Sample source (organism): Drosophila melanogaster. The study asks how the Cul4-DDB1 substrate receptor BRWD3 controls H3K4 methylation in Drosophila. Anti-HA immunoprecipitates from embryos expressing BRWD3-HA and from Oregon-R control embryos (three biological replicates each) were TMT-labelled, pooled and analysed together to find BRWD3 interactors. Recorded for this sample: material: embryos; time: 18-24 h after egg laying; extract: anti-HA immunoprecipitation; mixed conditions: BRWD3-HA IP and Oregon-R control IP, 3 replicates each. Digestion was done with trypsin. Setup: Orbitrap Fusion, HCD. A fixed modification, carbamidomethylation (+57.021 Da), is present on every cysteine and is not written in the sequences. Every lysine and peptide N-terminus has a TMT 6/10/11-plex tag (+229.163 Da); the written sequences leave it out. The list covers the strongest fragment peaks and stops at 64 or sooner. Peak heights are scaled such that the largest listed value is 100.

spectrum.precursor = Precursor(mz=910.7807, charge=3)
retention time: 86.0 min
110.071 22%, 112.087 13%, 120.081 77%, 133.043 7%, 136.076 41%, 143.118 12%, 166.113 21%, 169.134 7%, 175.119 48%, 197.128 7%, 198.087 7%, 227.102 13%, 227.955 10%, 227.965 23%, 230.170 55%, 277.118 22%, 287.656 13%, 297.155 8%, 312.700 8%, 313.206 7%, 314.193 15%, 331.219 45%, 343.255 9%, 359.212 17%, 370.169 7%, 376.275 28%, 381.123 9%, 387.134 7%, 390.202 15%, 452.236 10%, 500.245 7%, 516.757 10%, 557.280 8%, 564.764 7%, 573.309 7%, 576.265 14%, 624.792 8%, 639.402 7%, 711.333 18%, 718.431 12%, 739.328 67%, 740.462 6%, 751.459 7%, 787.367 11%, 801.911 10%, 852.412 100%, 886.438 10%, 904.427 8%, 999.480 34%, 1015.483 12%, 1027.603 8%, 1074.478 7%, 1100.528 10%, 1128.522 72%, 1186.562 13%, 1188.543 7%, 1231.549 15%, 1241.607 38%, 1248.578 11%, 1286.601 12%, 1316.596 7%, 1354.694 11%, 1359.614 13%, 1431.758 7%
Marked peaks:
175.119: y(1)
331.219: y(2)
166.113: y(2)^2+
287.656: y(4)^2+
452.236: y(7)^2+
516.757: y(8)^2+
1248.578: y(10)
624.792: y(10)^2+
801.911: y(13)^2+
1186.562: y(19)^2+
359.212: b(1)
576.265: b(3)
739.328: b(4)
852.412: b(5)
999.480: b(6)
1128.522: b(7)
1241.607: b(8)
1354.694: b(9)
314.193: y(2)-17
557.280: y(4)-17
787.367: y(6)-17
886.438: y(7)-17
1015.483: y(8)-17
1231.549: y(10)-17
1359.614: y(11)-17
711.333: a(4)
1100.528: a(7)
277.118: internal-FE
381.123: internal-CGY
390.202: internal-LFE
112.087: imm(R-17)
120.081: imm(F)
133.043: imm(C(cam))
136.076: imm(Y)
230.170: cleaved tag
Proposed peptides:
* ECGYLFELLQSEEVTEQDRR: secure
Monoisotopic mass: 2729.3169 Da | Explained intensity: 76% | Source protein: Melanization protease 1 (MP1, A0A126GUP6) | Residues: 44-63 | Order taken from the database: C2-G3, S11-E12, V14-E16, Q17-D18